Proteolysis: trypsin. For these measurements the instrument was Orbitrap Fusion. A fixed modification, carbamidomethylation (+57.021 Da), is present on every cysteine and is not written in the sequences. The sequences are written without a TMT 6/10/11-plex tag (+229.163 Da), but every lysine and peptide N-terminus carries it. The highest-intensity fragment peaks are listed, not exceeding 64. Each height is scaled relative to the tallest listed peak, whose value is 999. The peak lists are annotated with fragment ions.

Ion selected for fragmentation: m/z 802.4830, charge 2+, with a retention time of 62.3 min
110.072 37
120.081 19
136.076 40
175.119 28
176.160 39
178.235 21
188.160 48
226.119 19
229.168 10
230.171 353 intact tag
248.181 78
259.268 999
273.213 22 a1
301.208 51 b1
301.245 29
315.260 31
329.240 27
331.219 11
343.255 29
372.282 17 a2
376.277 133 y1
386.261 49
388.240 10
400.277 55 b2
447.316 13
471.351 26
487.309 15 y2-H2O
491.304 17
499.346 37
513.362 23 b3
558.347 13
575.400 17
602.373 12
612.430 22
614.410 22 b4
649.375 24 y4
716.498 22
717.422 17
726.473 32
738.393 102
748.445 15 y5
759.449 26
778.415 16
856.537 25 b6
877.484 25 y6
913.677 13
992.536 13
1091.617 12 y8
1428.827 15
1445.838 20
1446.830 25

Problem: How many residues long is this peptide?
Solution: The peptide has 11 residues.

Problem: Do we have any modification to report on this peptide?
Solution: No.

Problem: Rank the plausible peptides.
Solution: AVITLEVSGEK [0.99]

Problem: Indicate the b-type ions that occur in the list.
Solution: b1, b2, b3, b4 and b6.